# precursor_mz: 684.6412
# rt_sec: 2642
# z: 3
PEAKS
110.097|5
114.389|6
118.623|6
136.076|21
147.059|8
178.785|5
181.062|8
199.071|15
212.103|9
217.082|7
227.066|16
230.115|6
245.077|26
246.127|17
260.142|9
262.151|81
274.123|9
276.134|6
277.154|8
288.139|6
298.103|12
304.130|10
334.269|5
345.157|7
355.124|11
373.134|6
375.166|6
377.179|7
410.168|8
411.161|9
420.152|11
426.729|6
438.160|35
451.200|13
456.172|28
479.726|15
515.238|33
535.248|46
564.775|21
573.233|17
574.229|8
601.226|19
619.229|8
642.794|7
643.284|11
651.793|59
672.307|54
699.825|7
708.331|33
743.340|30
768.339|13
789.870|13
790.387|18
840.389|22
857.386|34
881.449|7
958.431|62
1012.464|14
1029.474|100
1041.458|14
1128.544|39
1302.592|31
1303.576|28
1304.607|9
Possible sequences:
#1 EDAGTYLC(pam)VATNAHGTDSR (90%)
Calculated monoisotopic mass: 2050.9014 Da
Protein match: Intercellular adhesion molecule 5 (Icam5, D4A435)
Protein's organism: Rattus norvegicus
Peak annotations:
136.076 imm. Y
212.103 internal AGT-H2O
217.082 a2
227.066 b2-H2O
230.115 internal AGT
245.077 b2
246.127 internal C(pam)V-CO
260.142 internal LC(pam)-CO
262.151 y2
274.123 internal C(pam)V
277.154 internal YL
288.139 internal LC(pam)
298.103 b3-H2O
345.157 internal C(pam)VA
355.124 b4-H2O
373.134 b4
377.179 y3
411.161 internal HGTD
451.200 internal YLC(pam)
456.172 b5-H2O
479.726 y9++
515.238 y10++
535.248 y5
564.775 y11++
619.229 b6-H2O
642.794 y12-H2O++
643.284 y12-NH3++
651.793 y12++
672.307 y6
699.825 y13-NH3++
708.331 y13++
743.340 y7
789.870 y14++
840.389 y15++
857.386 y8
958.431 y9
1029.474 y10
1128.544 y11
1302.592 y12

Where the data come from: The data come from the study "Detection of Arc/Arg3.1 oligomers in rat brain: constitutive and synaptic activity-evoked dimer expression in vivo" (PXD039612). The sample comes from Rattus norvegicus. The proteins had been digested by trypsin. Peptides were fragmented with HCD and the spectra were recorded on Orbitrap Exploris 480.